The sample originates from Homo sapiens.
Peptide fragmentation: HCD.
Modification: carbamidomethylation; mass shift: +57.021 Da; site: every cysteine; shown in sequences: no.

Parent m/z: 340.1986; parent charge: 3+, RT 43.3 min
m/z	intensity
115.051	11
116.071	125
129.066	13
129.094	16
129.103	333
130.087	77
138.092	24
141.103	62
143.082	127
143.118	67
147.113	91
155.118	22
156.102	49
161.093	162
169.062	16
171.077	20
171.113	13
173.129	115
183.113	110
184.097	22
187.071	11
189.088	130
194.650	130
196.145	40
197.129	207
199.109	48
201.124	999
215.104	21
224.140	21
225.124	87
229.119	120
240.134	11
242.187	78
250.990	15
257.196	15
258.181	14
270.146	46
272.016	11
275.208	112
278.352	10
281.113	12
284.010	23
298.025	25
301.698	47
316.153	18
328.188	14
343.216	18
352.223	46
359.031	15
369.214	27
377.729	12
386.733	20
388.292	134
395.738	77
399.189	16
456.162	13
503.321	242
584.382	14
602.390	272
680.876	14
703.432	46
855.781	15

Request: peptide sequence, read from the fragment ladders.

Neutral precursor mass: 1017.574 Da, from m/z 340.1986 at charge 3+.

y series, C-terminal residue first, counted from water plus a proton (19.018):
y1 147.113: +128.095 = K
y2 275.208: +128.095 = K
y3 388.292: +113.084 = L/I
y4 503.321: +115.029 = D
y5 602.390: +99.069 = V
y6 703.432: +101.042 = T
MH+ - last y ion: 315.15 = a stretch of undetermined residues

b series (read from the N-terminus; start 1.007, a proton):
b2 229.119: +228.112 = a gap that could be D + L/I, or E + V, or M + P
b3 316.153: +87.034 = S

Result: <228.112>STVDLKK, incomplete where a mass is shown. I and L are not distinguished.

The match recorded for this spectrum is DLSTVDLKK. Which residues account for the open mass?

228.112: DL, 228.111 by calculation
Total: 1017.571 Da calculated, 1017.574 Da from the precursor.

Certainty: almost certain
Fragment matches: 129.103 -> y1-H2O, 130.087 -> y1-NH3, 147.113 -> y1, 161.093 -> int ST-CO, 171.077 -> int ST-H2O, 189.088 -> int ST, 194.650 -> y3^2, 201.124 -> a2, 215.104 -> int VD, 229.119 -> b2, 242.187 -> int LK, 257.196 -> y2-H2O, 258.181 -> y2-NH3, 275.208 -> y2, 301.698 -> y5^2, 316.153 -> b3, 328.188 -> int VDL, 343.216 -> y6-H2O^2, 352.223 -> y6^2, 386.733 -> y7-H2O^2, 388.292 -> y3, 395.738 -> y7^2, 399.189 -> b4-H2O, 503.321 -> y4, 584.382 -> y5-H2O, 602.390 -> y5, 703.432 -> y6